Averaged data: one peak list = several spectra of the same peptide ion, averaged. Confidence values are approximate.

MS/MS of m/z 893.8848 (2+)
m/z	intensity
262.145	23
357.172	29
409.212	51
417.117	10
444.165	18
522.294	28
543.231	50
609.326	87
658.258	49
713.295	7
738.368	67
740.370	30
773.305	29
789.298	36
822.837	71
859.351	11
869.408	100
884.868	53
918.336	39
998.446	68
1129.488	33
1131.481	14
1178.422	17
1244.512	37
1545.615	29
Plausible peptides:
1. AAVDGEDMEMESLFSR, probability 99%
Modifications: none | Matched intensity: 92% | Cleavages seen: 12 of 15 | Stretches of unproven order: G5-E6, S15-R16
Matched peaks:
* 262.145 = y2+
* 409.212 = y3+
* 522.294 = y4+
* 609.326 = y5+
* 738.368 = y6+
* 869.408 = y7+
* 998.446 = y8+
* 1129.488 = y9+
* 1244.512 = y10+
* 1545.615 = y13+
* 773.305 = y13++
* 822.837 = y14++
* 357.172 = b4+
* 543.231 = b6+
* 658.258 = b7+
* 789.298 = b8+
* 918.336 = b9+
* 1178.422 = b11+
* 884.868 = precursor-H2O++
* 417.117 = int(DGED)

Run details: The sample was obtained from Zea mays. Ion dissociation was performed by CID.